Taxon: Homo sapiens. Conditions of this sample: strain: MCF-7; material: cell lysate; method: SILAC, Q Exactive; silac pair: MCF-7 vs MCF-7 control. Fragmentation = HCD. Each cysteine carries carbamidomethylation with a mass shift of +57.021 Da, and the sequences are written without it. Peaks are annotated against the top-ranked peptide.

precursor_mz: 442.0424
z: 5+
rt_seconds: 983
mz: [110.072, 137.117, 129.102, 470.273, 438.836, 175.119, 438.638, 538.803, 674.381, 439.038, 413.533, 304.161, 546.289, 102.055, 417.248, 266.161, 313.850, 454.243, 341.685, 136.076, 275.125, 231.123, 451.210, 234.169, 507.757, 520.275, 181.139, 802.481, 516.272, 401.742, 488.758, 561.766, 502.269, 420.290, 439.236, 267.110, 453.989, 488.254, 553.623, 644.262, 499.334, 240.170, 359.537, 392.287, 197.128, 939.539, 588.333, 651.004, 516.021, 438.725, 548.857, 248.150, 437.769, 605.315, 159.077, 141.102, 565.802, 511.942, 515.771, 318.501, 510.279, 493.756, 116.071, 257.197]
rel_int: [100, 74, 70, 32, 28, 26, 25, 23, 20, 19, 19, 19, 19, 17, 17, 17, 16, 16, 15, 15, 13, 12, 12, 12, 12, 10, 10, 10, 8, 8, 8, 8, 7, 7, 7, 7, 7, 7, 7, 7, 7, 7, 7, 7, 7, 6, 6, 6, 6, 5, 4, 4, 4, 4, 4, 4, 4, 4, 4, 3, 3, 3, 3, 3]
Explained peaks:
Imm-H: 110.07
b2^2+: 129.10
y7^2+: 470.27
prec-17^5+ iso1: 438.84
y1: 175.12
prec-17^5+: 438.64
y8^2+: 538.80
y5: 674.38
prec-17^5+ iso2: 439.04
y2: 304.16
y4: 546.29
Imm-E: 102.06
y3: 417.25
b4^2+: 266.16
y7^3+: 313.85
int. HH: 275.13
b7-17^2+: 451.21
b8-17^2+: 507.76
y6: 802.48
b8^2+: 516.27
y6^2+: 401.74
prec-17^5+ iso3: 439.24
int. HE: 267.11
b2-17: 240.17
y8^3+: 359.54
y7: 939.54
y9^2+: 588.33
b9^2+: 565.80
b2: 257.20
Matches: {"KKHHEEEIVHHKKEIER": "99%"}
Modified residues: none
Formula: C96H156N32O28
Share of listed intensity explained: 63%
Bond coverage: 11 of 16
Source protein: ATPase inhibitor, mitochondrial (ATP5IF1, Q9UII2)
Organism: Homo sapiens
Residues whose order the peaks leave open: E5-I8